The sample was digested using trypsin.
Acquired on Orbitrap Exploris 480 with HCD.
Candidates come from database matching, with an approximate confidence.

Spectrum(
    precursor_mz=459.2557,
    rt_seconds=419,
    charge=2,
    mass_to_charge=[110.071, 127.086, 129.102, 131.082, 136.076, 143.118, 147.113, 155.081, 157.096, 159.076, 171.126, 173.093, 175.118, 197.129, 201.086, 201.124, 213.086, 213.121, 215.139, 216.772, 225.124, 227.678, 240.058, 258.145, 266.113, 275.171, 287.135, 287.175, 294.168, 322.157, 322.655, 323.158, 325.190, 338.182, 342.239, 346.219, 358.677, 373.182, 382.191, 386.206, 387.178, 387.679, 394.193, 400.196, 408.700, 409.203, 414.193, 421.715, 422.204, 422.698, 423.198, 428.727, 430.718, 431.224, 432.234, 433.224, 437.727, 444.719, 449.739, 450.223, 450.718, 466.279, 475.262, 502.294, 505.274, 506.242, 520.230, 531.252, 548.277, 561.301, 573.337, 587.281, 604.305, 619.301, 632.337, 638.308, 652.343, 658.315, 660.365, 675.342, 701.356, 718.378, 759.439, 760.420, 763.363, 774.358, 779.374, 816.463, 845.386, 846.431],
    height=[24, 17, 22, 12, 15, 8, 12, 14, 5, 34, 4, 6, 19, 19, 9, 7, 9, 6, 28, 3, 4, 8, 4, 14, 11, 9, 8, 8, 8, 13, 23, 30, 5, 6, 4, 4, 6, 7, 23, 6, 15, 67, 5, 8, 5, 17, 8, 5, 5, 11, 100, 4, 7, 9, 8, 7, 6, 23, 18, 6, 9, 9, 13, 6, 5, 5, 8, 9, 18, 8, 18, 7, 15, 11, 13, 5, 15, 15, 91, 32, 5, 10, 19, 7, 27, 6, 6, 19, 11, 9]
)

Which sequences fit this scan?
  TGVSAQVQK 99%

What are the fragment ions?
660.37: y6+ | 159.08: b2+ | 129.10: y1-H2O+ | 759.44: y7+ | 816.46: y8+ | 573.34: y5+ | 258.15: b3+ | 131.08: a2+ | 147.11: y1+ | 275.17: y2+ | 287.18: y5++ | 502.29: y4+

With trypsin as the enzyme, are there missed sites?
Count: 0.